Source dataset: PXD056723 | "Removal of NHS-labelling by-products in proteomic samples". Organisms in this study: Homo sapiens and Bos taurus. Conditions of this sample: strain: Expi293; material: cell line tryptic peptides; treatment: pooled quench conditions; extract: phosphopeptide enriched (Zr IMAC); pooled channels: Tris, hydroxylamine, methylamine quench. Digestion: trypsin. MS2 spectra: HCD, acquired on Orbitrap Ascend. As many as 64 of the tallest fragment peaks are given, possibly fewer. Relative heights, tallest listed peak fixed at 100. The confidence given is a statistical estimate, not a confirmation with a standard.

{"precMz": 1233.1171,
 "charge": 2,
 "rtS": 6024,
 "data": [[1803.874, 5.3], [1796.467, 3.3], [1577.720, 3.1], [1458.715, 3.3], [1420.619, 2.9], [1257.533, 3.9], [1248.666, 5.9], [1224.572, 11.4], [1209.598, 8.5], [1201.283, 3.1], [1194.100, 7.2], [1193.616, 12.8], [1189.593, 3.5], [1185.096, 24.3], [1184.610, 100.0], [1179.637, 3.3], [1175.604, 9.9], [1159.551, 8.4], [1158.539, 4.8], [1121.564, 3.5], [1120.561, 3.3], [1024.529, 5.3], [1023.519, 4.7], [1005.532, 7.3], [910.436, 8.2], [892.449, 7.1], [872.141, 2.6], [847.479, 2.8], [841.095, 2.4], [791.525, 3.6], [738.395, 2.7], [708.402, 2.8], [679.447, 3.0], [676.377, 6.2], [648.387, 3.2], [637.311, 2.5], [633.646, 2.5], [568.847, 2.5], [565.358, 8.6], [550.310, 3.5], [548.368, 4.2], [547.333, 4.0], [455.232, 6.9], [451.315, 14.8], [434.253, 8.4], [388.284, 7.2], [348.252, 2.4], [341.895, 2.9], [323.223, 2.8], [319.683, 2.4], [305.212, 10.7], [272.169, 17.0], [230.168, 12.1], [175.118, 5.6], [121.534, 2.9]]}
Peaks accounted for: y1 +K[+304.2071] (451.315), y2 +N (565.358), y4 +LI (791.525), b1 +[+304.2071]-E (434.253), b2 +I (547.333), b3 +E (676.377), b5 +SE (892.449), b6 +I (1005.532), b7 +D (1120.561), y10-H3PO4++ (738.395), a3 (648.387), intact tag (305.212), b7 iso1 (1121.564)
Candidate peptides:
- [+304.2071]-EIESEIDS[+79.9663]EEELINK[+304.2071] [0.90]
Mods: a TMTpro tag on the N-terminus, phosphorylation on S8 and a TMTpro tag on K15; Calculated monoisotopic mass: 2464.2119 Da; Bonds covered: 9 of 14; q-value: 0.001